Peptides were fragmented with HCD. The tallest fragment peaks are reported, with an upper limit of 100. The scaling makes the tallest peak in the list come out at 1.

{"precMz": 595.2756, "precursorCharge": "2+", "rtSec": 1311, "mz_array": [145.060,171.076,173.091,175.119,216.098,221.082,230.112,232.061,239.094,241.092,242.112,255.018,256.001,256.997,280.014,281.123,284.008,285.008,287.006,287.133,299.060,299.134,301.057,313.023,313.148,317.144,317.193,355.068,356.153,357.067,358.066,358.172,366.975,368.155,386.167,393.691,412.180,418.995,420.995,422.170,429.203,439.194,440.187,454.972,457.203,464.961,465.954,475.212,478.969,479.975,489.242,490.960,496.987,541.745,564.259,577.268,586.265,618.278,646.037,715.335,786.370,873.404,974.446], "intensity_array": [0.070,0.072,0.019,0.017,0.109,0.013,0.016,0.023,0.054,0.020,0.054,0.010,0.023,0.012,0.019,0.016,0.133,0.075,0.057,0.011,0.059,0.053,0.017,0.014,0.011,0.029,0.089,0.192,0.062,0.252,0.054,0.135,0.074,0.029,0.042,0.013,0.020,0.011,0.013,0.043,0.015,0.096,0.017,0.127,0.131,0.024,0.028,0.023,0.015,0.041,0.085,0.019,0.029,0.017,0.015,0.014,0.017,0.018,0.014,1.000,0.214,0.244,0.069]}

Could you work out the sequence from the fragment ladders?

Precursor m/z 595.2756 at 2+ works out to 1188.537 Da neutral mass.

y ladder (C-terminus first), start = water + proton (19.018):
y1 175.119: +156.101 = R
y3 317.193: +142.074 = possibly A + A
y5 489.242: +172.049 = a gap that may be D + G (this step gives no order)
y6 618.278: +129.036 = E
y7 715.335: +97.057 = P
y8 786.370: +71.035 = A
y9 873.404: +87.034 = S
y10 974.446: +101.042 = T
The last y ion falls 215.10 short of MH+, which corresponds to a gap that may be N + T, or Q + S (this step gives no order)

The b series goes from the N-terminus, and its starting value is a proton (1.007):
b2 145.060: +144.053 = a gap that may be G + S (this step gives no order)
b3 216.098: +71.038 = A
b4 317.144: +101.046 = T
b6 475.212: +158.068 = a gap that may be A + S, or G + T (this step gives no order)

Sequence with mass gaps: [144.053 Da]ATSAPE[172.049 Da][142.074 Da]R.

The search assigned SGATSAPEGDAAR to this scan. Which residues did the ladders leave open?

The gap of 144.053 is SG, calculated 144.053.
The gap of 172.049 is GD, calculated 172.048.
The gap of 142.074 is AA, calculated 142.074.
Its calculated mass is 1188.537 Da, and the precursor gives 1188.537.

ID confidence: 99%
Peaks accounted for: 145.060: b2, 173.091: internal-AT, 175.119: y1, 216.098: b3, 230.112: internal-GAT, 299.134: b4-H2O, 317.144: b4, 317.193: y3, 358.172: y7(2+), 386.167: b5-H2O, 393.691: y8(2+), 457.203: b6-H2O, 475.212: b6, 489.242: y5, 586.265: prec-H2O(2+), 618.278: y6, 715.335: y7, 786.370: y8, 873.404: y9, 974.446: y10